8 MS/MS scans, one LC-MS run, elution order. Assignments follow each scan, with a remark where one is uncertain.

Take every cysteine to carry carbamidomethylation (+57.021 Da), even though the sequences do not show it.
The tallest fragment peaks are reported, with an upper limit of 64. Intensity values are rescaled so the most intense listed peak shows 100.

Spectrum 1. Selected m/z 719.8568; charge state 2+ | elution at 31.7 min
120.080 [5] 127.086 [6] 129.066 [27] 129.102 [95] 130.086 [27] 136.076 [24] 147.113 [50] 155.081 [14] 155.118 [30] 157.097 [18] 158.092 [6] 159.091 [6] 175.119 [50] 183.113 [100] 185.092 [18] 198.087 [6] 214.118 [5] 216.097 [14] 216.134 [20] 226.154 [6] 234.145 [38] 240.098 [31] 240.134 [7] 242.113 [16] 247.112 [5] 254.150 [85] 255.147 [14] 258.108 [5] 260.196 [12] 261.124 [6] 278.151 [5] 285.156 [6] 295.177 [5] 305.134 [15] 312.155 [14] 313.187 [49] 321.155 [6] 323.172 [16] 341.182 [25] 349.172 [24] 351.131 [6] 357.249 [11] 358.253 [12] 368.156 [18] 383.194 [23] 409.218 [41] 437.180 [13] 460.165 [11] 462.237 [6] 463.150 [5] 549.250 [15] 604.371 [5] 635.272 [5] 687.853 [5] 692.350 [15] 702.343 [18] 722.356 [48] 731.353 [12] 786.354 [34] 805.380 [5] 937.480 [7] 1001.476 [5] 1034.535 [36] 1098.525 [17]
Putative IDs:
1. [Delta:H(2)C(2)]-VGASPSKPYM[Oxidation]TMK	0.85
Precursor mass error: -0.4 ppm; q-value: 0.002; Order taken from the database: V1-G2, S6-K7, P8-T11
Fragment annotation:
y1-18	129.102
y1-17	130.086
imm(Y)	136.076
y1	147.113
a2	155.118
b2	183.113
int(GAS-18)	198.087
int(GAS)	216.097
a3	226.154
b3	254.150
y2-17	261.124
y2	278.151
a4	313.187
b4-18	323.172
b4	341.182
y4-64	462.237
parent-64^2+	687.853
y6-64	722.356
y6	786.354
y8-64	937.480
y8	1001.476
y9-64	1034.535
y9	1098.525

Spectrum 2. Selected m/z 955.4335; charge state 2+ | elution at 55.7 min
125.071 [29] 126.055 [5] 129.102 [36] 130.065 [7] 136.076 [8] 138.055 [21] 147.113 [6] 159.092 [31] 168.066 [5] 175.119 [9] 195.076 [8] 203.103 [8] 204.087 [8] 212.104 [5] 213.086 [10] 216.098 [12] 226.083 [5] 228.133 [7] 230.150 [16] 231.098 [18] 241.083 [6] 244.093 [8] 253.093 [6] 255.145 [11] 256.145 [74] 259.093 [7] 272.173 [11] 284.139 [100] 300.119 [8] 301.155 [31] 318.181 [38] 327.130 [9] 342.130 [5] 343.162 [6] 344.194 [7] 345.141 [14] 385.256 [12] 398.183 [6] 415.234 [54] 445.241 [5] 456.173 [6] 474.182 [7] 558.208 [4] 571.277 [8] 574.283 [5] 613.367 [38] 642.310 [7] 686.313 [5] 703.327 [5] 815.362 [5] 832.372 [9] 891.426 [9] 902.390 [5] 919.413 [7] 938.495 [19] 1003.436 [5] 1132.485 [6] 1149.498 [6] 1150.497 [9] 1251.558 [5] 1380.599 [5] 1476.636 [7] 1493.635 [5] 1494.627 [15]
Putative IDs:
1. TKNTEEESTETENPWI selected as M+2	0.98
Elemental formula: C80H122N20O34; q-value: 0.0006; Order taken from the database: T1-K2, T9-E10, T11-N13, W15-I16
Fragment annotation:
imm(W)	159.092
b2	230.150
y2	318.181
int(NTE-18)	327.130
b3	344.194
int(NTE)	345.141
int(NPW)	398.183
y3	415.234
b4	445.241
int(NTEE)	474.182
b5	574.283
b6	703.327
b7	832.372
b8	919.413
b9-17	1003.436
b10	1149.498
b10 M+1	1150.497
b13	1493.635
b13 M+1	1494.627

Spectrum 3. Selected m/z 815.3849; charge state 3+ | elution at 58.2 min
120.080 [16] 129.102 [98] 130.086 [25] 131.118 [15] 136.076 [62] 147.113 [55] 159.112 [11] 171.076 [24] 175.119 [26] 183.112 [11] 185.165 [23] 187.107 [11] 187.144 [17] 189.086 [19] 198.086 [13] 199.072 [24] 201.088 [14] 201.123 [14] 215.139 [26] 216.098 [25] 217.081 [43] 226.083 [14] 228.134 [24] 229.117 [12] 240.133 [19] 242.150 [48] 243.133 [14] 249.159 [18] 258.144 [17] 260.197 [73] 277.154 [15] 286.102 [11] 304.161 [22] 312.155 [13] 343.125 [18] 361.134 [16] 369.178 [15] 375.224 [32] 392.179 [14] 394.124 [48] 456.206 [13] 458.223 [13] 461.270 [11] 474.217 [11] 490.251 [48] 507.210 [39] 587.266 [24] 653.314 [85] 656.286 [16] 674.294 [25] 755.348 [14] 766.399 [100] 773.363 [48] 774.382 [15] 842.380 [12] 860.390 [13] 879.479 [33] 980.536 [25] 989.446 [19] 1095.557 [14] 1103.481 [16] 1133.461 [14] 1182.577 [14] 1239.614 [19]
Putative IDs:
1. KEEAESVSENTGSDTILYDDLK selected as M+1	0.99
Elemental formula: C102H163N25O44; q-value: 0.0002; Order taken from the database: K1-E2, E3-A4
Fragment annotation:
y1-18	129.102
y1-17	130.086
imm(Y)	136.076
y1	147.113
int(SV-28)	159.112
int(SV)	187.107
int(TI-28)	187.144
int(ES-28)	189.086
int(NT-18)	198.086
int(ES-18)	199.072
int(EA)	201.088
int(DL-28)	201.123
int(TI)	215.139
int(NT)	216.098
int(ES)	217.081
int(DL)	229.117
b2-18	240.133
int(LY-28)	249.159
b2	258.144
y2	260.197
int(LY)	277.154
int(TGSD)	361.134
b3-18	369.178
y3	375.224
int(LYD)	392.179
int(YDD)	394.124
b4	458.223
y4	490.251
int(LYDD)	507.210
b5	587.266
y5	653.314
b6-18	656.286
b6	674.294
b7-18	755.348
y6	766.399
b7	773.363
b8-18	842.380
b8	860.390
y7	879.479
y8	980.536
b9	989.446
y9	1095.557
b10	1103.481
y10	1182.577
y11	1239.614

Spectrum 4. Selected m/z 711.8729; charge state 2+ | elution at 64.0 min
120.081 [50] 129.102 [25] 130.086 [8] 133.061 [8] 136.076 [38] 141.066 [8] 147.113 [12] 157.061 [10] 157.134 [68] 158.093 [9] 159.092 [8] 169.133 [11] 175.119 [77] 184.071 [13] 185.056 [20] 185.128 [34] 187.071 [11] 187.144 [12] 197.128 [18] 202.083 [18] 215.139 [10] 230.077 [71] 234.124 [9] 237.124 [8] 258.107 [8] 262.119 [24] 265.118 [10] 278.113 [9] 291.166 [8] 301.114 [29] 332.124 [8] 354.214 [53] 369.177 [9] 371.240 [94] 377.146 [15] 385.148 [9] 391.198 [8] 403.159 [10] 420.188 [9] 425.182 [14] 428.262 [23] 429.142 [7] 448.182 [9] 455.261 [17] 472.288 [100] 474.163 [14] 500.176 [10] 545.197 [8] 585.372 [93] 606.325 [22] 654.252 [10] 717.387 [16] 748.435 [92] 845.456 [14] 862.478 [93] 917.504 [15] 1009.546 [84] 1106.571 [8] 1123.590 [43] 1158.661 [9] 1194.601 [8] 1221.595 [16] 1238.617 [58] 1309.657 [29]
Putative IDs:
1. IAN[Deamidated]NFNYITPVR	0.98
Elemental formula: C65H99N17O19; Precursor mass error: +0.7 ppm; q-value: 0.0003; Order taken from the database: P10-V11
Fragment annotation:
imm(F)	120.081
imm(Y)	136.076
a2	157.134
y1-17	158.093
int(PV-28)	169.133
y1	175.119
b2	185.128
int(AN[Deamidated])	187.071
int(IT-28)	187.144
int(PV)	197.128
int(N[Deamidated]N-28)	202.083
int(IT)	215.139
int(N[Deamidated]N)	230.077
int(NF-28)	234.124
int(NF)	262.119
int(NY)	278.113
int(AN[Deamidated]N)	301.114
y3-17	354.214
y3	371.240
int(N[Deamidated]NF)	377.146
int(NYI)	391.198
int(FNY)	425.182
int(AN[Deamidated]NF)	448.182
y4-17	455.261
y4	472.288
y5	585.372
y6	748.435
y7-17	845.456
y7	862.478
y8	1009.546
y9-17	1106.571
y9	1123.590
y10-17	1221.595
y10	1238.617
y11	1309.657

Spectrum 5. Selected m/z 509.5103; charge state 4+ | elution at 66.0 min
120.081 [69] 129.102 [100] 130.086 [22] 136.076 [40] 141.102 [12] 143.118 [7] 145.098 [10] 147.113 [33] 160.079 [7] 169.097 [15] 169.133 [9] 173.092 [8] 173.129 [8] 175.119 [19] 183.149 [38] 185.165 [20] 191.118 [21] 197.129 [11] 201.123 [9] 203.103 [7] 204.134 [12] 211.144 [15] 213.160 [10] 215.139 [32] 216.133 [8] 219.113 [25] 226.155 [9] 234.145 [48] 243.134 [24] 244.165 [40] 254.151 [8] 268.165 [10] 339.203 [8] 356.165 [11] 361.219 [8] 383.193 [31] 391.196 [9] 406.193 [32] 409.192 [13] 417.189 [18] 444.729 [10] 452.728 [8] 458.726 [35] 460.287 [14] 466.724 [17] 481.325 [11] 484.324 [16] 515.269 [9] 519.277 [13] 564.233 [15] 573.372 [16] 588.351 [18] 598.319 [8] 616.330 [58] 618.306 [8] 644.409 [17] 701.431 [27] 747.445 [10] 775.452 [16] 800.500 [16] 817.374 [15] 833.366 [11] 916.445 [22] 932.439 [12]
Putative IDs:
1. MAHHSPVGVIELM[Oxidation]PIGDSK selected as M+1	0.99
Elemental formula: C88H144N24O27S2; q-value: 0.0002; Order taken from the database: M1-S5, P6-G8, E11-M13, G16-D17
Fragment annotation:
y1-18	129.102
y1-17	130.086
y1	147.113
y2-18	216.133
y2	234.145
int(PVG)	254.151
int(PIG)	268.165
int(PIGD)	383.193
y4	406.193
b8^2+	409.192
b9^2+	458.726
b10^2+	515.269
y5	519.277
b5	564.233
y6-18	598.319
y6	616.330
b8	817.374
b9	916.445

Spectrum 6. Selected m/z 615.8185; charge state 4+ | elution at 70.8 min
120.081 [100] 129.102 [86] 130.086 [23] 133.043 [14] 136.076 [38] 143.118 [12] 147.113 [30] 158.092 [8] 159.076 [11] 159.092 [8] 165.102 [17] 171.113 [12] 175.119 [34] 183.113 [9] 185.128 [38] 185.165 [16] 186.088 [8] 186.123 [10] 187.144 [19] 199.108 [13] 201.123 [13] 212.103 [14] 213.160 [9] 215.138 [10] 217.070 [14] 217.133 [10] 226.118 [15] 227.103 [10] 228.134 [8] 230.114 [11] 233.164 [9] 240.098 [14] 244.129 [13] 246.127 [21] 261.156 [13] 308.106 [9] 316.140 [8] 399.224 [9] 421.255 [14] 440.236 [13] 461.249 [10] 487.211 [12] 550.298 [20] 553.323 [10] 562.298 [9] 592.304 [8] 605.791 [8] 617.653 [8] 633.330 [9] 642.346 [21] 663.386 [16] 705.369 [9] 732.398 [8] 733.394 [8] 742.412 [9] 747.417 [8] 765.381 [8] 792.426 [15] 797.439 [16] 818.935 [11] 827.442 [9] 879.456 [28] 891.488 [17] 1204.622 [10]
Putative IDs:
1. QEFCIAVEGLVRPRPDSMINK selected as M+1	0.60
Fragment annotation:
imm(F)	120.081
y1-18	129.102
y1-17	130.086
imm(C(cam))	133.043
y1	147.113
a2	230.114
b2-18	240.098
y2-17	244.129
y2	261.156
int(VEGL)	399.224
y5	592.304
y13-17^2+	733.394
y14-18^2+	797.439
y16^2+	891.488

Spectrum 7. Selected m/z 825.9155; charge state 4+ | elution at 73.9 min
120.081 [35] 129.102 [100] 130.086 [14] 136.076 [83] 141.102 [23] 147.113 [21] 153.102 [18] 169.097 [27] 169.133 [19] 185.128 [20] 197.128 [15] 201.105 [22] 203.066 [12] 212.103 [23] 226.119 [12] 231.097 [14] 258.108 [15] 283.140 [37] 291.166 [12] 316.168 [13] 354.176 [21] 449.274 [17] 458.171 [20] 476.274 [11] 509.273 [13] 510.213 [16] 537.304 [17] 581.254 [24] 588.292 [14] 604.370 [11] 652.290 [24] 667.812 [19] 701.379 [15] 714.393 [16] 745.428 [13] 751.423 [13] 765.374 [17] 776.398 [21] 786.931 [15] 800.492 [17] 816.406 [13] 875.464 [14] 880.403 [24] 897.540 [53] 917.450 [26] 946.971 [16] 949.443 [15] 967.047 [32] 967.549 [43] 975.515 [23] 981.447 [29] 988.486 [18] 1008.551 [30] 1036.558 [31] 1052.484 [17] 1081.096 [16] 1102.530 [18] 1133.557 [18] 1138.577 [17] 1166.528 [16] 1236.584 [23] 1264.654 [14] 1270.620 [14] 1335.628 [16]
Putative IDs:
1. KLGSFQDVSGNVSSPNMDITNVKELEFAGSK selected as M+2	0.90
Elemental formula: C142H228N38O50S; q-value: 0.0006; Order taken from the database: K1-D7, S9-N11, V12-S14, P15-V22, K23-E26, F27-A28, G29-S30
Fragment annotation:
imm(F)	120.081
y1-18	129.102
y1-17	130.086
b3-18^2+	141.102
y1	147.113
y3	291.166
y5	509.273
b7	776.398
b8	875.464
y17^2+	946.971
y9	1008.551
b11	1133.557

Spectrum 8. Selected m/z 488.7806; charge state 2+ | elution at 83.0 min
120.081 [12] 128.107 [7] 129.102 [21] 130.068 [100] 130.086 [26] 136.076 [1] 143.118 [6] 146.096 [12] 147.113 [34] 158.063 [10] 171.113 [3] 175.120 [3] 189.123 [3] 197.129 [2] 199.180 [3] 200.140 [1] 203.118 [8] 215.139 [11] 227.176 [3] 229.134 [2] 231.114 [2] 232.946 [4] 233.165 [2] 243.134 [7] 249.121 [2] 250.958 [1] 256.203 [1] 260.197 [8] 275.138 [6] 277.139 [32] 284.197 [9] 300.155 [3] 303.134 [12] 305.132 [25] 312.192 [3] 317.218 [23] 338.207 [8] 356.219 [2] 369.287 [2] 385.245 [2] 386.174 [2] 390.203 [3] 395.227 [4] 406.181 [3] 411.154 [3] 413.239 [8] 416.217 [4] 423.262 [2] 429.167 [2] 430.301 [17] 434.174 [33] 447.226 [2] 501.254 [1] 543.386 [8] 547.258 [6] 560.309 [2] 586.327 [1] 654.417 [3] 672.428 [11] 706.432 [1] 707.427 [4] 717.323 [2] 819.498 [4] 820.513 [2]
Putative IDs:
1. [Delta:H(2)C(2)]-MFEILGIK	0.90
Precursor mass error: +0.3 ppm; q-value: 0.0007; Order taken from the database: none
Fragment annotation:
imm(F)	120.081
y1-18	129.102
a1	130.068
y1-17	130.086
int(LG-28)	143.118
y1	147.113
b1	158.063
int(LG)	171.113
int(IL-28)	199.180
int(EI-28)	215.139
int(IL)	227.176
int(EI)	243.134
y2	260.197
a2	277.139
int(ILG)	284.197
b2	305.132
y3	317.218
int(EIL-18)	338.207
int(EIL)	356.219
int(FEI)	390.203
a3	406.181
int(EILG)	413.239
y4	430.301
b3	434.174
y5	543.386
b4	547.258
y6-18	654.417
y6	672.428
y7	819.498

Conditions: The sample material stems from Treponema denticola ATCC 35405. The proteins underwent trypsin digestion. Spectrometer: Q Exactive.